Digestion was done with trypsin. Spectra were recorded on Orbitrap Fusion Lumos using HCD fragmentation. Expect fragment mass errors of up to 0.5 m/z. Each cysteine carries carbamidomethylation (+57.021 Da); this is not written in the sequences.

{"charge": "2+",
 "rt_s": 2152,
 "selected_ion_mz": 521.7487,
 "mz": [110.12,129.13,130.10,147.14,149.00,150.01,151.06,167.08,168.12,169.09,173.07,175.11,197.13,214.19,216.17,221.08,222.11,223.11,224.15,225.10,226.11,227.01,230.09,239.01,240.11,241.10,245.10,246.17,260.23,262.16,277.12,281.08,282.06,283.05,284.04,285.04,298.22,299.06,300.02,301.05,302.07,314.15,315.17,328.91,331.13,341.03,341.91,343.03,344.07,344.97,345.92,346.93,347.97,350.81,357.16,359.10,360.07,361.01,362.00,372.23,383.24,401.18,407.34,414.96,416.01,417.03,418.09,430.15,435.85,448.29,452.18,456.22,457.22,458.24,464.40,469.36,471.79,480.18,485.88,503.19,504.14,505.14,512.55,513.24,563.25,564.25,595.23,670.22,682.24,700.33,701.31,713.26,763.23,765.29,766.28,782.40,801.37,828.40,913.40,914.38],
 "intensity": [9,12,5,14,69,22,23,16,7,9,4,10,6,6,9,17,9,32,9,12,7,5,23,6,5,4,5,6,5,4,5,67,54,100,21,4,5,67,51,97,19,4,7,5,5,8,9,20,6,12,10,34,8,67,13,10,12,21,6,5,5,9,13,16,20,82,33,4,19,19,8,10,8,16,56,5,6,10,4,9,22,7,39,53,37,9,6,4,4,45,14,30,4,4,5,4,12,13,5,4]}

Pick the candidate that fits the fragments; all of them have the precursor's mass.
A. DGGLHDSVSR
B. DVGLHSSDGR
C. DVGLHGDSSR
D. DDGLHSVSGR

Choice A, DGGLHDSVSR. b and y ions matched in the spectrum: 20 for A, 5 for B, 6 for C and 5 for D.

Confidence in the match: 99%
Peak assignments: 175.11 [y1]; 262.16 [y2]; 361.01 [y3]; 448.29 [y4]; 563.25 [y5]; 700.33 [y6]; 350.81 [y6++]; 407.34 [y7++]; 435.85 [y8++]; 464.40 [y9++]; 173.07 [b2]; 230.09 [b3]; 343.03 [b4]; 480.18 [b5]; 595.23 [b6]; 245.10 [y2-NH3]; 430.15 [y4-H2O]; 763.23 [b8-H2O]; 315.17 [a4]; 512.55 [precursor-H2O++]; 110.12 [H immonium]; 362.00 [y3 iso1]; 564.25 [y5 iso1]; 701.31 [y6 iso1]